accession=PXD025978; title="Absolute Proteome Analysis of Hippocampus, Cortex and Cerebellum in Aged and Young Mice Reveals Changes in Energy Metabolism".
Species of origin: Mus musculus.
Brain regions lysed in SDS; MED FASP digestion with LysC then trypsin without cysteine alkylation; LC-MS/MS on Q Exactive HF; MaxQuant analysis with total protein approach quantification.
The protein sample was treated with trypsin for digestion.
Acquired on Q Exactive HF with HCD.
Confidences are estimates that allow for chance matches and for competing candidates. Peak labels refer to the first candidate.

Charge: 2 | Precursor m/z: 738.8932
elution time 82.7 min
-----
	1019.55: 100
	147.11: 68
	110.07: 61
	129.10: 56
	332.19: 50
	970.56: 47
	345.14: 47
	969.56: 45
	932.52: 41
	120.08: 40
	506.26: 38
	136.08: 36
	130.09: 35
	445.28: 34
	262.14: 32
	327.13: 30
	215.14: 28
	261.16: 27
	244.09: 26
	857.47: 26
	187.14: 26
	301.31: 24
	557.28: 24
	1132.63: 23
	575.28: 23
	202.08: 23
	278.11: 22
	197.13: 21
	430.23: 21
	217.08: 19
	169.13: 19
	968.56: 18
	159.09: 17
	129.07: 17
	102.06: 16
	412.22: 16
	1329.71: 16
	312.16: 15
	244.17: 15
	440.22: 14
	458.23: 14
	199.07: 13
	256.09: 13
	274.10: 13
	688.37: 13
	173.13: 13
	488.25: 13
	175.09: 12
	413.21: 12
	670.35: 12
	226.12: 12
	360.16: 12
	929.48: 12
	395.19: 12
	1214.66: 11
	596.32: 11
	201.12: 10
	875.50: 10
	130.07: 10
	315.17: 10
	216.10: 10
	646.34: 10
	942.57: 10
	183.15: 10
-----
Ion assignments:
y_1 +K	147.11
y_2 +N	261.16
y_3 +A	332.19
y_4 +I	445.28
y_8	875.50
y_9 +G	932.52
y_10 +S	1019.55
y_11 +L	1132.63
b_2 +AG	129.07
b_3 +D	244.09
b_4 +T	345.14
b_5 +L	458.23
y_1-H2O	129.10
y_1-NH3	130.09
y_3-NH3	315.17
b_4-H2O	327.13
b_5-H2O	440.22
a_3	216.10
a_5	430.23
int GDT-H2O	256.09
int GDT	274.10
Proposed peptides: {"AGDTLSGTCLLIANK": "99%"}
Modified residues: none | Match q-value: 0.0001 | Protein: Histone-arginine methyltransferase CARM1 (Carm1, Q9WVG6) | Location: 431-445 | Residues whose order the peaks leave open: A1-G2, T8-L11